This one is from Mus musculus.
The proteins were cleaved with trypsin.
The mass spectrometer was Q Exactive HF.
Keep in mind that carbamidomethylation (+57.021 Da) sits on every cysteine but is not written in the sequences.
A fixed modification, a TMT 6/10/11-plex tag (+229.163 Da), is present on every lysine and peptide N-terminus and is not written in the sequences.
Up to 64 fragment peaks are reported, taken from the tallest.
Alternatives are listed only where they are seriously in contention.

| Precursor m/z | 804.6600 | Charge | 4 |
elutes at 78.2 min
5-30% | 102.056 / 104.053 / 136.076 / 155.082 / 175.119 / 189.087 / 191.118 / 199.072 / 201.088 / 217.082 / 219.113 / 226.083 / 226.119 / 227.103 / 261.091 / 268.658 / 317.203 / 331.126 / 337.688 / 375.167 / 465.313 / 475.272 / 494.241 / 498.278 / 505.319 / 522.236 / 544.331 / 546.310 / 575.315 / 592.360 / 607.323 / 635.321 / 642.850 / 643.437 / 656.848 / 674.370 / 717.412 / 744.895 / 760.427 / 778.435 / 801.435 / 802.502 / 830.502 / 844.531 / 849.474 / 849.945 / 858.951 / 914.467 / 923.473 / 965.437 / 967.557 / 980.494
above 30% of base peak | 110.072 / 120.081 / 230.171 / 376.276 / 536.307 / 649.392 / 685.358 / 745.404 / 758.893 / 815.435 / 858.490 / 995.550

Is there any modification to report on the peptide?
No, none.

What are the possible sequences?
SSAAQAIHPGYGFLSENMEFAELCK [confident]

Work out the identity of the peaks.
376.276 y1
536.307 y2
268.658 y2^2+
649.392 y3
778.435 y4
849.474 y5
317.203 b1
475.272 b3
546.310 b4
674.370 b5
745.404 b6
858.490 b7
995.550 b8
498.278 b8^2+
575.315 b10^2+
656.848 b11^2+
685.358 b12^2+
758.893 b13^2+
815.435 b14^2+
858.951 b15^2+
923.473 b16^2+
980.494 b17^2+
760.427 y4-18
849.945 b15-18^2+
914.467 b16-18^2+
717.412 a6
967.557 a8
155.082 int. PG
189.087 int. SE-28
191.118 int. FA-28
199.072 int. SE-18
201.088 int. AE
217.082 int. SE
219.113 int. FA
261.091 int. ME
331.126 int. SEN
375.167 int. PGYG
522.236 int. PGYGF
635.321 int. PGYGFL
102.056 immonium E
104.053 immonium M
110.072 immonium H
120.081 immonium F
136.076 immonium Y
230.171 tag ion

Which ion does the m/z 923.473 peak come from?
m/z 923.473: b16^2+, the first 16 residues (SSAAQAIHPGYGFLSE), charge 2+.

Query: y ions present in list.
y1, y2, y3, y4 and y5.

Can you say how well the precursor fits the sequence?
The theoretical m/z is 804.6531, which gives an error of +8.6 ppm.

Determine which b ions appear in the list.
b1, b3, b4, b5, b6, b7, b8, b10, b11, b12, b13, b14, b15, b16 and b17.